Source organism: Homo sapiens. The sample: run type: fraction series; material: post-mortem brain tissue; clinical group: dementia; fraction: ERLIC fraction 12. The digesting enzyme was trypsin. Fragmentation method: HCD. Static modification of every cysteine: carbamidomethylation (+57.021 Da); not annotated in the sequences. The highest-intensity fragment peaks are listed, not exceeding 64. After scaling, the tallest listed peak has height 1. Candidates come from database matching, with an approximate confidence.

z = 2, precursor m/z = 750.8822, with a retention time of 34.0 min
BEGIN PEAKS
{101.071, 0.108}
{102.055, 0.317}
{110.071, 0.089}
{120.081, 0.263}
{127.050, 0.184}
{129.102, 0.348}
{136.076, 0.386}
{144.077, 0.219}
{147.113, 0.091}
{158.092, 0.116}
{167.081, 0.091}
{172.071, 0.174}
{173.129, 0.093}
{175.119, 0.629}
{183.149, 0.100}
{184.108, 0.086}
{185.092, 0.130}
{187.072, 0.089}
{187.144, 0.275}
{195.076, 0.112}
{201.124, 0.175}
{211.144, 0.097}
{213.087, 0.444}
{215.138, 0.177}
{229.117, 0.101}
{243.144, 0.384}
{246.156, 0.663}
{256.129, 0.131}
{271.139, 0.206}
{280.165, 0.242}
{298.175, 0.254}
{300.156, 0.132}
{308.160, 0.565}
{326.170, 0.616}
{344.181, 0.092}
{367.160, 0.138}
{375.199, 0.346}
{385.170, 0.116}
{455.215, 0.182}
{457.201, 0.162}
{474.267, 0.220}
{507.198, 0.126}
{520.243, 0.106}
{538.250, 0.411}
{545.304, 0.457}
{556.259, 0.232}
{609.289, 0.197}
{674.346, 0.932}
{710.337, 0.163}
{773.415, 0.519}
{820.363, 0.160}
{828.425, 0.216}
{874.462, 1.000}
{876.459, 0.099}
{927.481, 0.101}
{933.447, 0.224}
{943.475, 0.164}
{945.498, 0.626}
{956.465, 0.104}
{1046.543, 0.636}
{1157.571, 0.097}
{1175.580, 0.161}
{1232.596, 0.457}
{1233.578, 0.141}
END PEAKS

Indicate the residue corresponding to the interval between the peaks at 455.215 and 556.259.
The two peaks differ by 101.044; this matches threonine (T), residue mass 101.048.

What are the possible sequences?
#1 [Gln->pyro-Glu]-QTIETATVEAVEAR - 99%

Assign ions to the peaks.
101.071 (immonium Q) | 102.055 (immonium E) | 158.092 (y1-NH3) | 173.129 (TV-CO internal) | 175.119 (y1) | 185.092 (a2) | 187.144 (TI-CO internal) | 195.076 (b2-H2O) | 201.124 (TV internal) | 213.087 (b2) | 215.138 (TI internal) | 229.117 (VE internal) | 246.156 (y2) | 298.175 (a3) | 300.156 (VEA internal) | 308.160 (b3-H2O) | 326.170 (b3) | 344.181 (TIE internal) | 375.199 (y3) | 455.215 (b4) | 474.267 (y4) | 538.250 (b5-H2O) | 545.304 (y5) | 556.259 (b5) | 609.289 (b6-H2O) | 674.346 (y6) | 710.337 (b7-H2O) | 773.415 (y7) | 874.462 (y8) | 927.481 (y9-H2O) | 945.498 (y9) | 956.465 (b9) | 1046.543 (y10) | 1157.571 (y11-H2O) | 1175.580 (y11)